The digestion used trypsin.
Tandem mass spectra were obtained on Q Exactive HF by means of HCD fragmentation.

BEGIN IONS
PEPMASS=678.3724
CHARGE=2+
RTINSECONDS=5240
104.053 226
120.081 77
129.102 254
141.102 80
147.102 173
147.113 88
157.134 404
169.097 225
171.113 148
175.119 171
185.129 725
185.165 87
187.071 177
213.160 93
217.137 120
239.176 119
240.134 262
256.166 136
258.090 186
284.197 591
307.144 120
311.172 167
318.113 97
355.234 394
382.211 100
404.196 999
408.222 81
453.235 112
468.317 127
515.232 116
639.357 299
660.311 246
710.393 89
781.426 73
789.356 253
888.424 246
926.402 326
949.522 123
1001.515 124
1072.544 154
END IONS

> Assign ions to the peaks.
  129.10 y1-H2O
  147.11 y1
  157.13 a2
  171.11 internal VA
  185.13 b2
  185.17 internal LV-CO
  187.07 internal EG
  213.16 internal LV
  258.09 internal PC(+57.02)
  284.20 b3
  307.14 y2
  355.23 b4
  404.20 y3
  468.32 b5
  515.23 y4-NH3
  660.31 y6
  789.36 y7
  888.42 y8
  1001.52 y9
  1072.54 y10

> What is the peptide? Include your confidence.
ALVALVEGAQPC(+57.02)K
Probability: 0.99

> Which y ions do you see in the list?
y1, y2, y3, y6, y7, y8, y9 and y10.

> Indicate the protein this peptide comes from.
Uncharacterized protein (CHLRE_04g215250v5, A0A2K3DTS5), residues 1539 to 1551.